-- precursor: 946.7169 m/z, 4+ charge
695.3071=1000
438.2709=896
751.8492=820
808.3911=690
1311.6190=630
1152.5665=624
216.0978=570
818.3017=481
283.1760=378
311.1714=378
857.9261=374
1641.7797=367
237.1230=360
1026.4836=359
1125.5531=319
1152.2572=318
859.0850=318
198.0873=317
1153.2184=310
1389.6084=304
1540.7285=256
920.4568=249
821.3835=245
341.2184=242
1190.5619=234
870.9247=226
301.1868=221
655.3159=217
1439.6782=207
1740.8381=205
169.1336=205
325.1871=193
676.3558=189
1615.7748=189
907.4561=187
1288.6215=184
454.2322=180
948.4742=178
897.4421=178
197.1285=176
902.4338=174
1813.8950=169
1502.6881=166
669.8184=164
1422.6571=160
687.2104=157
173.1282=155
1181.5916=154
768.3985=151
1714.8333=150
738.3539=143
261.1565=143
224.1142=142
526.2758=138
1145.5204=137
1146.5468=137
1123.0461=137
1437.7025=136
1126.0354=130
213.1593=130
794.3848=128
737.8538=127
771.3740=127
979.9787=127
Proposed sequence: GASIPFQFRPEN[Deamidated]EEDILVVTTQGEVEEIEQHNK (prob. 40%); alternatively GASIPFQ[Deamidated]FRPENEEDILVVTTQGEVEEIEQHNK (prob. 35%); alternatively GASIPFQFRPENEEDILVVTTQGEVEEIEQHNK as its M+1 isotope (prob. 25%)
Protein: Calcium-binding and coiled-coil domain-containing protein 2 (CALCOCO2, Q13137)
Protein positions: 118-150
Precursor neutral mass: 3782.838 Da
Fragment matches (best match): 261.1565 [y2]; 526.2758 [y4]; 655.3159 [y5]; 768.3985 [y6]; 897.4421 [y7]; 1026.4836 [y8]; 1125.5531 [y9]; 1311.6190 [y11]; 1439.6782 [y12]; 1540.7285 [y13]; 1641.7797 [y14]; 821.3835 [y14²⁺]; 1740.8381 [y15]; 870.9247 [y15²⁺]; 920.4568 [y16²⁺]; 1152.5665 [y29³⁺]; 216.0978 [b3]; 737.8538 [b13²⁺]; 1422.6571 [y12-NH3]; 198.0873 [b3-H2O]; 311.1714 [b4-H2O]; 676.3558 [int PFQFR]; 738.3539 [b13²⁺ isotope]

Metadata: Species: Homo sapiens. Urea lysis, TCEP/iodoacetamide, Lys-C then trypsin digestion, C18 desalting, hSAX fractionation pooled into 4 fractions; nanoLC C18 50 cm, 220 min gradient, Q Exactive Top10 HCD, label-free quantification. Conditions of this sample: strain: NB4; material: cells; medium: RPMI-1640; method: label-free nanoLC-MS/MS, Q Exactive, Top10 HCD. The protease used was trypsin. Note that fragmentation was by HCD.